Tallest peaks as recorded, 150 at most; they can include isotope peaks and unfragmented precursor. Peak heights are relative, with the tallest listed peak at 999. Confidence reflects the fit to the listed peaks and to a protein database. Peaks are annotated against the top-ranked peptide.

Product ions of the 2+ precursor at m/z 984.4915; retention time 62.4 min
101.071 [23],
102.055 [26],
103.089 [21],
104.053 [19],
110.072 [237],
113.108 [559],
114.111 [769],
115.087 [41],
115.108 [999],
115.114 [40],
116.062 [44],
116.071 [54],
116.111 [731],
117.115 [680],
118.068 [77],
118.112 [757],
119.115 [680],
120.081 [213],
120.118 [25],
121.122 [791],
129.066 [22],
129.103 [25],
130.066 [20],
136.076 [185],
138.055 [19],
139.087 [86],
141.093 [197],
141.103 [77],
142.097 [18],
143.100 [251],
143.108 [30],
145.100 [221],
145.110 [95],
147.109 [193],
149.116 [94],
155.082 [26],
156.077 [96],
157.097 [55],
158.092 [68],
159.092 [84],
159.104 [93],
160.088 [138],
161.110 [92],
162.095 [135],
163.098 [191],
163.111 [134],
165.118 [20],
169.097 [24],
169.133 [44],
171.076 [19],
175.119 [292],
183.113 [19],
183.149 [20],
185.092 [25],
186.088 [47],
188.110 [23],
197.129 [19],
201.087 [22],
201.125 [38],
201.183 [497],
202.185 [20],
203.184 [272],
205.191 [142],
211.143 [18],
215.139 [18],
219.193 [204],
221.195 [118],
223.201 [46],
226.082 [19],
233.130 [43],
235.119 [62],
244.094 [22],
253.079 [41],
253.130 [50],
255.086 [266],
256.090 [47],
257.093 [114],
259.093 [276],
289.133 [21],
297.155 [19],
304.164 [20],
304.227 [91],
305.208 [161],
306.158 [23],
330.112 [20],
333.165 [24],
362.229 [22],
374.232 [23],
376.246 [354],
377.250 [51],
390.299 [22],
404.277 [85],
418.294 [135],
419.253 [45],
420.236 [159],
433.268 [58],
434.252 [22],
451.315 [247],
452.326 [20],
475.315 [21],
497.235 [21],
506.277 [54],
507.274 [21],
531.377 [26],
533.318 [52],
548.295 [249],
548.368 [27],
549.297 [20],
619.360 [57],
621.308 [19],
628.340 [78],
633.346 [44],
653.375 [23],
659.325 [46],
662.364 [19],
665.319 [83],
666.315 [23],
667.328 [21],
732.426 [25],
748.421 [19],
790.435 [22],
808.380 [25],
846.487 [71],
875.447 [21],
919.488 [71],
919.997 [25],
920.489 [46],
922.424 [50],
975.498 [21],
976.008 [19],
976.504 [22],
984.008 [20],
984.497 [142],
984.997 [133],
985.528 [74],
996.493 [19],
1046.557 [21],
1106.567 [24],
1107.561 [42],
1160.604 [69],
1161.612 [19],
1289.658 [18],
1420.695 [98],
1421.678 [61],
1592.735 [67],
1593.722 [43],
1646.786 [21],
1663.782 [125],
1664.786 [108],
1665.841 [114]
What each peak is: tag reporter at 115.108, tag reporter at 121.122, tag reporter at 114.111, tag reporter at 118.112, tag reporter at 116.111, tag reporter at 117.115, tag reporter at 119.115, tag reporter at 113.108, b1 at 376.246, y1 at 175.119, b3 at 548.295, parent^2+ at 984.497, parent^2+ iso1 at 984.997, y12 at 1420.695, y7 at 846.487, y10 at 1160.604, y1-NH3 at 158.092, y14 at 1592.735, b2 at 433.268, y5 at 619.360, y4 at 506.277, b1 iso1 at 377.250, b6 at 922.424, tag reporter at 115.114, imm E at 102.055, tag reporter at 120.118, b5 at 808.380, y2 at 306.158, parent-H2O^2+ iso2 at 976.504, parent-H2O^2+ at 975.498, y9 at 1046.557, y2-NH3 at 289.133, b3 iso1 at 549.297, parent-H2O^2+ iso1 at 976.008, imm M at 104.053, y10 iso1 at 1161.612, y11 at 1289.658
Ranked matches:
  (itraq8)-AGDMENAENILTVMR: 99%
Modifications: an iTRAQ 8-plex tag on the N-terminus
Formula: C74[13C]7H138N23[15N]O28S2
Monoisotopic mass: 1966.9759 Da
Error: -3.8 ppm
Protein: Leucine-rich PPR motif-containing protein, mitochondrial (LRPPRC, P42704)
Observed mass: 1966.968 Da

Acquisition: Sample origin: Homo sapiens. Recorded for this sample: material: uterosacral ligament connective tissue. The digestion used trypsin. The instrument in this experiment was Q Exactive.